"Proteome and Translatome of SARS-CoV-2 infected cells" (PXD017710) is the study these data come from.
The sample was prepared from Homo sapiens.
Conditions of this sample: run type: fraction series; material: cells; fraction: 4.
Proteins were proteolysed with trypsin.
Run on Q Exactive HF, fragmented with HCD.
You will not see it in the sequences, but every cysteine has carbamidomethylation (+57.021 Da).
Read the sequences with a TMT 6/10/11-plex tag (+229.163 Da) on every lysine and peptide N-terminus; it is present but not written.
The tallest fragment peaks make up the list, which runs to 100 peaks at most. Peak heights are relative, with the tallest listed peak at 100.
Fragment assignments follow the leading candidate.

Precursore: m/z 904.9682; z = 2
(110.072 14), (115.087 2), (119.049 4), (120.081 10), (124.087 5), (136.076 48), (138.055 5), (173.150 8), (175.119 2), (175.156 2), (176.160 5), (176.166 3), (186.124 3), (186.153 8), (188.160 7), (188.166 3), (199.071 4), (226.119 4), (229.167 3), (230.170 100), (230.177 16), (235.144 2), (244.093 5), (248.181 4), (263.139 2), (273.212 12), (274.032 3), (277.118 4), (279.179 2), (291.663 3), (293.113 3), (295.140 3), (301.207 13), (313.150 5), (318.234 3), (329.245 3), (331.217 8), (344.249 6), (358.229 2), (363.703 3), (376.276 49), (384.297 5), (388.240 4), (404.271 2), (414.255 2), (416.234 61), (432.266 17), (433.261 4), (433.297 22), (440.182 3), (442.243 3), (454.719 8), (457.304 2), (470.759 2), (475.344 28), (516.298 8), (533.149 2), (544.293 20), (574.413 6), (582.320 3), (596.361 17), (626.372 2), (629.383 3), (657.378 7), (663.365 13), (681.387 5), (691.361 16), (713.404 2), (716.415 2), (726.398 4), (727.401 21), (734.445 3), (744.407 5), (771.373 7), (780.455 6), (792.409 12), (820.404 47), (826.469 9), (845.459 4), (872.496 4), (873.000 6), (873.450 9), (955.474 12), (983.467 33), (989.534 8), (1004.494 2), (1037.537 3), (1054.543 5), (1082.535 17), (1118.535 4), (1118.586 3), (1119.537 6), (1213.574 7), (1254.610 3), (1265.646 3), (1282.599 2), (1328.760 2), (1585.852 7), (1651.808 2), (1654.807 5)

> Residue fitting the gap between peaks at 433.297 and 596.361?
With a residue mass of 163.063, tyrosine (Y) matches the gap of 163.064.

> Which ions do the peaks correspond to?
whole tag = 230.170, b(2) = 416.234, y(1) = 376.276, Y immonium = 136.076, b(5) = 820.404, b(6) = 983.467, y(2) = 433.297, y(4) = 727.401, b(3) = 544.293, b(7) = 1082.535, y(3) = 596.361, b(4) = 691.361, a(4) = 663.365, b(1) = 301.207, a(5) = 792.409, a(6) = 955.474, a(1) = 273.212, F immonium = 120.081, y(5) = 826.469, y(6) = 989.534, a(3) = 516.298, b(8) = 1213.574, internal-DQ = 244.093, a(7) = 1054.543, internal-FE = 277.118, a(2) = 388.240, internal-FEY = 440.182, internal-EY = 293.113, y(8) = 1265.646, internal-YV = 263.139, internal-YV-CO = 235.144

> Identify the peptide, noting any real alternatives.
1) ADQFEYVMYGK (0.99)

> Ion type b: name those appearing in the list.
b1, b2, b3, b4, b5, b6, b7 and b8.

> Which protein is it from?
DNA-directed RNA polymerases I, II, and III subunit RPABC3 (POLR2H, P52434), residues 85 to 95.